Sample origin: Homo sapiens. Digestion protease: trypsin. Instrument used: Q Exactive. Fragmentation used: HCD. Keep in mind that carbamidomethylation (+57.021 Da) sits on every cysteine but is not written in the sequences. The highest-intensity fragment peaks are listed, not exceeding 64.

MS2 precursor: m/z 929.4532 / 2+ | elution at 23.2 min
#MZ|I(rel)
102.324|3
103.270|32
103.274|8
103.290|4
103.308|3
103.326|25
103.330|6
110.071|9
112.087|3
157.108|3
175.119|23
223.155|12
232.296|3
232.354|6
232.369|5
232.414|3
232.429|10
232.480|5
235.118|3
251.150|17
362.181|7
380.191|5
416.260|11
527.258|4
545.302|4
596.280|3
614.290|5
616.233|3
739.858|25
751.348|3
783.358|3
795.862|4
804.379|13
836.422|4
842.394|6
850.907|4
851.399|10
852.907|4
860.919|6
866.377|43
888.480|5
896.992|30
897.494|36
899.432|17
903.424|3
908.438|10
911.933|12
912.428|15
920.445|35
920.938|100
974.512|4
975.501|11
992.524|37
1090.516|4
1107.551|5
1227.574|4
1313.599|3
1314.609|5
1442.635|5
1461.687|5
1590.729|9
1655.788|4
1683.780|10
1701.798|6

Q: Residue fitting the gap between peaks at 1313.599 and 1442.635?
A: gap=129.036; residue=glutamate (E); residue mass=129.043

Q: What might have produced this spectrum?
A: HLEFSHDQYRELQR [99%]

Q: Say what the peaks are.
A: 175.119 = y1 | 416.260 = y3 | 545.302 = y4 | 992.524 = y7 | 1107.551 = y8 | 739.858 = y11^2 | 804.379 = y12^2 | 860.919 = y13^2 | 251.150 = b2 | 380.191 = b3 | 527.258 = b4 | 614.290 = b5 | 751.348 = b6 | 866.377 = b7 | 1313.599 = b10 | 1442.635 = b11 | 1683.780 = b13 | 842.394 = b13^2 | 157.108 = y1-18 | 974.512 = y7-18 | 975.501 = y7-17 | 1090.516 = y8-17 | 1227.574 = y9-17 | 1314.609 = y10-17 | 1461.687 = y11-17 | 1590.729 = y12-17 | 795.862 = y12-17^2 | 362.181 = b3-18 | 596.280 = b5-18 | 223.155 = a2 | 1655.788 = a13 | 920.445 = prec-18^2 | 920.938 = prec-17^2 | 110.071 = imm H | 112.087 = imm R-17

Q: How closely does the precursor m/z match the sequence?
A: The error is 0.0 ppm, given a calculated m/z of 929.4532.

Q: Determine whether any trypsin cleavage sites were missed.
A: 1 missed: after R10.

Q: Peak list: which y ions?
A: y1, y3, y4, y7, y8, y11, y12 and y13.